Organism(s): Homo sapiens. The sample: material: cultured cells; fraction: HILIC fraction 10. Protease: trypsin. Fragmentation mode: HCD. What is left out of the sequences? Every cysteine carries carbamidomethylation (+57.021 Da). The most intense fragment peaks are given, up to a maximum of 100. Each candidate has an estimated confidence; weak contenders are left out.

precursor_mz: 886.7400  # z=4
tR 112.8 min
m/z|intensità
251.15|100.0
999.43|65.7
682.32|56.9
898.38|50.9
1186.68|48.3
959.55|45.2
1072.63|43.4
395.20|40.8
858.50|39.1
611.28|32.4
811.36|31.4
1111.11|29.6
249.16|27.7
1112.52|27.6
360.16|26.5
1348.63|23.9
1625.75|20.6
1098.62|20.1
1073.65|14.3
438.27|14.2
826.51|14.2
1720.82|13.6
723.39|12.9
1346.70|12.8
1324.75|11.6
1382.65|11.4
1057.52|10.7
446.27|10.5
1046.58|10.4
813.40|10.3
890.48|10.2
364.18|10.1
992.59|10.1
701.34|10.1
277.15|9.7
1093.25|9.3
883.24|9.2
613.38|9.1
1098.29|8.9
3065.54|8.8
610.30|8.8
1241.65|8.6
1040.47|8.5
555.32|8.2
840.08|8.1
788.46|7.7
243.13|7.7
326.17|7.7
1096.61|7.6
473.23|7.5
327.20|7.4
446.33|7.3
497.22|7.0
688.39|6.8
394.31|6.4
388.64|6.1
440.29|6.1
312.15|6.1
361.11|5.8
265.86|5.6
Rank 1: HLMDLLKPELVRPATTLYQ(deam)HNLTGILETAVR (85%)
Modifications: deamidation on Q19; Backbone bonds with an ion: 12 of 30; From protein: Gamma-tubulin complex component 3 (TUBGCP3, Q96CW5); Taxon: Homo sapiens; Neutral mass: 3542.931 Da
Peak identities: y4 (446.27), y6 (688.39), y8 (858.50), y9 (959.55), y10 (1072.63), y11 (1186.68), y29 3+ (1098.62), b2 (251.15), b4 (497.22), b5 (610.30), b6 (723.39), b18 2+ (1046.58), b19 2+ (1111.11), b3-H2O (364.18), int(LMD) (360.16)